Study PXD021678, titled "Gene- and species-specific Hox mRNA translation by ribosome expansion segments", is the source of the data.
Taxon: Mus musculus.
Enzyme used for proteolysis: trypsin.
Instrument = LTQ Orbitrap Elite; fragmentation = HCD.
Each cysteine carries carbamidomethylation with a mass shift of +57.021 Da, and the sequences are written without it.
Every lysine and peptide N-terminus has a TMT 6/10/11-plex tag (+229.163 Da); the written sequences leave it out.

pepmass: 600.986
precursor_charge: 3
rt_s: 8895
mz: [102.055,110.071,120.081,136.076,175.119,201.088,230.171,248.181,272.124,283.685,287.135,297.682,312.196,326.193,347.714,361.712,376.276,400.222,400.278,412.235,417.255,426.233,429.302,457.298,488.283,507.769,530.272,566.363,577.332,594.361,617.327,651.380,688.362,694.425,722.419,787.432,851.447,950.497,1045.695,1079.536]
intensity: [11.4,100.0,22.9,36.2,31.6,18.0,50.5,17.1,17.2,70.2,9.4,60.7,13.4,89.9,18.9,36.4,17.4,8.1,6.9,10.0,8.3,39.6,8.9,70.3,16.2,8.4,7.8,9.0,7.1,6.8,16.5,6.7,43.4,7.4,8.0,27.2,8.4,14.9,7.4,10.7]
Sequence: IGGHGAEYVAEALER 0.99
Molecular formula: C76[13C]4H126N21[15N]O25
Cleavages seen: 11 of 14
Protein match: Alpha-globin (Hbat1, A8DUV1)
Organism: Mus musculus
Precursor neutral mass: 1799.936 Da
Residues whose order the peaks leave open: I1-G2, A12-E14
Matched peaks: 102.055 = E immonium, 110.071 = H immonium, 136.076 = Y immonium, 175.119 = y_1, 201.088 = internal AE, 230.171 = intact tag, 272.124 = internal AEA, 287.135 = y_2-NH3, 297.682 = b_4 2+, 326.193 = b_5 2+, 361.712 = b_6 2+, 400.222 = y_3-NH3, 400.278 = b_2, 426.233 = b_7 2+, 429.302 = a_3, 457.298 = b_3, 488.283 = y_4, 507.769 = b_8 2+, 566.363 = a_4, 594.361 = b_4, 617.327 = y_5, 651.380 = b_5, 688.362 = y_6, 694.425 = a_6, 722.419 = b_6, 787.432 = y_7, 950.497 = y_8, 1079.536 = y_9